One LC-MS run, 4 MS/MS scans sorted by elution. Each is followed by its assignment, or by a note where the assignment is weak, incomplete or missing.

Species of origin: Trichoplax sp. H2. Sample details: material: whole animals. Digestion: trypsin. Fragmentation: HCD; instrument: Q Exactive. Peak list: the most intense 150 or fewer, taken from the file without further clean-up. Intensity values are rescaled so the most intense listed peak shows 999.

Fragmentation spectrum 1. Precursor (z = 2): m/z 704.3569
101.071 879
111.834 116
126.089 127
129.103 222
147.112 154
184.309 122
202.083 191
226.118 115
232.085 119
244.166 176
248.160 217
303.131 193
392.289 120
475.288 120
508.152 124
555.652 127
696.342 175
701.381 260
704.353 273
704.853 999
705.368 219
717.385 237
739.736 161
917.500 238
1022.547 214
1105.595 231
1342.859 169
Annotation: none made
Potential peptides: no confident match

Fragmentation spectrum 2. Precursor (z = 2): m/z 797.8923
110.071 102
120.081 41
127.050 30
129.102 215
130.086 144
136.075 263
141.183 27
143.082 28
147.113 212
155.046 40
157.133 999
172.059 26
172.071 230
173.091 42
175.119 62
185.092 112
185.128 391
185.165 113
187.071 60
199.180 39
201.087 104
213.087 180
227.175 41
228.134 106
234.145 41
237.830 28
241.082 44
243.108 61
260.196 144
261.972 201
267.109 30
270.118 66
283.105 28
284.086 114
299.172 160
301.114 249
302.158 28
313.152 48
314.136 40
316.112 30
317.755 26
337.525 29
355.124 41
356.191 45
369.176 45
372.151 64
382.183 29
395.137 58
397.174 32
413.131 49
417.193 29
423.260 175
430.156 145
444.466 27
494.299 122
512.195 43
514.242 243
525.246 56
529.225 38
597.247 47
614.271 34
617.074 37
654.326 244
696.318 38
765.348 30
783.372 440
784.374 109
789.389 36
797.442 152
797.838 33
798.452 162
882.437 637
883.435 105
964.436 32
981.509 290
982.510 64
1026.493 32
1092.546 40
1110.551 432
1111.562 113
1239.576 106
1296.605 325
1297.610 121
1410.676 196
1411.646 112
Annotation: none made
Potential peptides: unassigned

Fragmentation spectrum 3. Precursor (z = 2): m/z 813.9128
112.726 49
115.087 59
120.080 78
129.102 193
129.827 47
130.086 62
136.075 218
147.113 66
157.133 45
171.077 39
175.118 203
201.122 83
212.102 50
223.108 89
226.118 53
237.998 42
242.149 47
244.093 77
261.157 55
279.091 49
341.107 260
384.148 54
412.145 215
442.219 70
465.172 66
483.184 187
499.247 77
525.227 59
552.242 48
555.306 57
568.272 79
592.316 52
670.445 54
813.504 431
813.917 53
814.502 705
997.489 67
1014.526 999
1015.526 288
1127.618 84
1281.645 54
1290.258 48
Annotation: none made
Potential peptides: unknown

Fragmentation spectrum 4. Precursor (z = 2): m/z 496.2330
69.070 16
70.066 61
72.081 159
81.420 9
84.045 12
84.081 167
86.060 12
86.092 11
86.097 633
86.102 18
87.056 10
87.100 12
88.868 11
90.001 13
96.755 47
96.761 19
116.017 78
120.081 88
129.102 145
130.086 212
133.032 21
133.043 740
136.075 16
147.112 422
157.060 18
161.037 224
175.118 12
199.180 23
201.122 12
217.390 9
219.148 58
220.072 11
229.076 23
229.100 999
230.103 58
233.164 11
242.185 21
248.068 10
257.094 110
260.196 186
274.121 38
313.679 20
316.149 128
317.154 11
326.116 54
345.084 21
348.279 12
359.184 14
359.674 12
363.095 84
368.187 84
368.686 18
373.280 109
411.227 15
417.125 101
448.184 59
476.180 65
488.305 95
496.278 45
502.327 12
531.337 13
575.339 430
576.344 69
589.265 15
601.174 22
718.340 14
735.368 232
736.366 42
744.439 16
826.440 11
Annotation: none made
Potential peptides: no reliable match